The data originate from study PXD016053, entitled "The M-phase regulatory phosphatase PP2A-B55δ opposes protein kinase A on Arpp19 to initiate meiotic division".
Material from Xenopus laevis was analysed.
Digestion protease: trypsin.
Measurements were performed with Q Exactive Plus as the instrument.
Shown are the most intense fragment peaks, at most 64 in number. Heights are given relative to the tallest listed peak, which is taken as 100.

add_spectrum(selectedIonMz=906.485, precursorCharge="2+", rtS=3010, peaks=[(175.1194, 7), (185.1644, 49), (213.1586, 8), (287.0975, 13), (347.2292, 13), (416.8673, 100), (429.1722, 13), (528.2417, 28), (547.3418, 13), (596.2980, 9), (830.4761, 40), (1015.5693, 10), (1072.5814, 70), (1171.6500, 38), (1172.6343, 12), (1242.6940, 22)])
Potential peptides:
#1 IVGGGDAAVGGQPWTVSLK 90%
Mods: none | Calculated monoisotopic mass: 1810.9577 Da | Explained intensity: 62% | Backbone bonds with an ion: 8 of 18
Marked peaks: a2 = 185.16, b2 = 213.16, int(GGGD) = 287.10, y3 = 347.23, y5 = 547.34, y7 = 830.48, y9 = 1015.57, y10 = 1072.58, y11 = 1171.65, y12 = 1242.69